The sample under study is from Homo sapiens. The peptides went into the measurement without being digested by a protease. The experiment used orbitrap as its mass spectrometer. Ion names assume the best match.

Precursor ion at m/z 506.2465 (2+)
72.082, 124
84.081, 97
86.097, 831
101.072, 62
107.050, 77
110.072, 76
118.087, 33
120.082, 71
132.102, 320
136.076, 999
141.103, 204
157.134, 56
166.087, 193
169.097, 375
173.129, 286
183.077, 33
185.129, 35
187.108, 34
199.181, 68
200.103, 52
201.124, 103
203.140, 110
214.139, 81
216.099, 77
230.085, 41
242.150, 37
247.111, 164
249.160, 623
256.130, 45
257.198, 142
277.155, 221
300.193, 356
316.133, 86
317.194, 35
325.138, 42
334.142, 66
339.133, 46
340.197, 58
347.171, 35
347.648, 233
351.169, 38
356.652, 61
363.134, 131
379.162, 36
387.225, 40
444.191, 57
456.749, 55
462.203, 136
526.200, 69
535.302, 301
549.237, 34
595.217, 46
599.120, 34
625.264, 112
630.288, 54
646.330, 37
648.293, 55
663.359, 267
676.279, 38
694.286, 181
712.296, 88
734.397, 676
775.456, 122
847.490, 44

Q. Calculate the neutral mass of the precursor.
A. 1010.478 Da [(m/z − 1.00728) × 2].

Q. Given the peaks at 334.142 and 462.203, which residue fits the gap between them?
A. The residue matching the gap of 128.061 is glutamine (Q), residue mass 128.059.

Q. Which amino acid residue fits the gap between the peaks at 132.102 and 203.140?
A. Observed difference: 71.038. Matching residue: alanine (A). Residue mass: 71.037.

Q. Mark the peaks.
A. 72.082 -> V immonium, 86.097 -> L/I immonium, 101.072 -> Q immonium, 132.102 -> y_1, 136.076 -> Y immonium, 185.129 -> y_2-H2O, 203.140 -> y_2, 247.111 -> b_2, 256.130 -> internal-SPA, 300.193 -> y_3, 316.133 -> b_3-H2O, 334.142 -> b_3, 363.134 -> internal-M[Oxidation]SQ, 379.162 -> internal-SQY, 387.225 -> y_4, 444.191 -> b_4-H2O, 462.203 -> b_4, 526.200 -> internal-M[Oxidation]SQY, 625.264 -> b_5, 694.286 -> b_6-H2O, 712.296 -> b_6

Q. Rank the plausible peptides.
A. VM[Oxidation]SQYSPAI, probability 99%

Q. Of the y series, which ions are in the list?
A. y1, y2, y3 and y4.

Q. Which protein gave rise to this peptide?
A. Nck-associated protein 1 (NCKAP1, Q9Y2A7), residues 1014 to 1022.

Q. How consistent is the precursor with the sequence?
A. Since the calculated m/z is 506.2444, the error works out to +4.1 ppm.